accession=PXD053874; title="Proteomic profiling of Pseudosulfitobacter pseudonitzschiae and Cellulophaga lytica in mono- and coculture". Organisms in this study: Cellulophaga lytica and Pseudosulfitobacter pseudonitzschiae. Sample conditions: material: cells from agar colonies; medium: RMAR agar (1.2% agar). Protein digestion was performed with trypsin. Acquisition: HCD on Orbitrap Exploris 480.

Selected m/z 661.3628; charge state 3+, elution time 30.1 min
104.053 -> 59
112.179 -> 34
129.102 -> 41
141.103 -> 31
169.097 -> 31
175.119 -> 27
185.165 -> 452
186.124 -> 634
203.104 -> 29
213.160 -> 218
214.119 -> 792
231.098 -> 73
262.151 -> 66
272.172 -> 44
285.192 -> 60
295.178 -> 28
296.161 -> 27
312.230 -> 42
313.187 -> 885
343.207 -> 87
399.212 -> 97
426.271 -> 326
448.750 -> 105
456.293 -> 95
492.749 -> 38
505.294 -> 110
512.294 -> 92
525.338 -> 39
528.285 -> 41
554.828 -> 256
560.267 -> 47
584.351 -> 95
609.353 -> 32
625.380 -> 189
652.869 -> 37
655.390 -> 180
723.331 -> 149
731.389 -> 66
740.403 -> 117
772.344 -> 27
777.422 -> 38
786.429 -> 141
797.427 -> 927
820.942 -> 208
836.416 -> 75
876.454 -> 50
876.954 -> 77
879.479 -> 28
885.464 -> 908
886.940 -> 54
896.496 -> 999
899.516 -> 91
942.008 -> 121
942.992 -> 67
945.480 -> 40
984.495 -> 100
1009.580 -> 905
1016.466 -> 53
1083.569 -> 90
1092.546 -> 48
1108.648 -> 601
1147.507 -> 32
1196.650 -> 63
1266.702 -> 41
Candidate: VIESMRPNGVLMAQIAPR (very strong)
Chemical formula: C85H148N26O24S2; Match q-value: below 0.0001; Protein: Amidohydrolase 3 (Celly_0273, F0RH70); Observed mass: 1981.067 Da; Stretches of unproven order: M5-R6, P7-G9
Peak identities: y16 2+ 885.464, a2 185.165, b2 213.160, y15 2+ 820.942, y6 655.390, y7 786.429, y17 2+ 942.008, b9 984.495, y5 584.351, y4 456.293, y8 899.516, b10 1083.569, y3 343.207, y16-NH3 2+ 876.954, b11 1196.650, Imm-M 104.053, y16-H2O 2+ 876.454, y2 272.172, y12 1266.702, b9 2+ 492.749, y14 2+ 777.422, y1 175.119
Another precursor seems to contribute: NVVIVGDILHSR, 2+, precursor 661.39. Ions: b2 214.119, y2 262.151, b3 313.187, y3 399.212, b4 426.271, y4 512.294, b5 525.338, y5 625.380, y6 740.403, y7 797.427, y8 896.496, y9 1009.580, y10 1108.648